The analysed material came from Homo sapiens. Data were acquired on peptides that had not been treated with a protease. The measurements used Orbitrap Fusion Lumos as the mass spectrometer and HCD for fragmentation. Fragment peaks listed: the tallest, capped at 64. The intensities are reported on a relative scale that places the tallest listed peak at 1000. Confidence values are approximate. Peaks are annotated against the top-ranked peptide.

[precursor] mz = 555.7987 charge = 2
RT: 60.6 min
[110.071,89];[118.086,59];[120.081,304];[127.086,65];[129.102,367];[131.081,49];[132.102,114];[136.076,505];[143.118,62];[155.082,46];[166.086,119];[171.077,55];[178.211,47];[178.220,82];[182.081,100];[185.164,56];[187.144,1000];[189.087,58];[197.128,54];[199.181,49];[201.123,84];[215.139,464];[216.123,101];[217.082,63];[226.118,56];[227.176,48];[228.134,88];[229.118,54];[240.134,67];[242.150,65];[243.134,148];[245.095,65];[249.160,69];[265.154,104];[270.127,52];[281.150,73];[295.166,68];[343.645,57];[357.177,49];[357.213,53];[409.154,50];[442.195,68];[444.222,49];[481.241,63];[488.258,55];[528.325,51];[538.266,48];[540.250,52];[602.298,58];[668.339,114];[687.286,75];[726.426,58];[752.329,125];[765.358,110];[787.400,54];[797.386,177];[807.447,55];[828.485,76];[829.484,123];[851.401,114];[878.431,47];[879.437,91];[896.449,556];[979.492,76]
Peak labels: y1 at 132.102 | y2 at 295.166 | y4 at 540.250 | y5 at 668.339 | y6 at 797.386 | y7 at 896.449 | b2 at 215.139 | b8 at 979.492 | y7-NH3 at 879.437 | b2-H2O at 197.128 | b8-H2O++ at 481.241 | a2 at 187.144 | internal VE-CO at 201.123 | internal VE at 229.118 | internal VEK at 357.213 | internal MNY at 409.154 | imm. Y at 136.076
Peptide matches:
1. TLVEKMNYI | 99%
Mods: none | Elemental formula: C50H83N11O15S | Calculated mass: 1109.5791 Da | Precursor error: +3.4 ppm | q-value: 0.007 | Source protein: 4-hydroxyphenylpyruvate dioxygenase (HPD, P32754) | Order taken from the database: T1-L2, M6-N7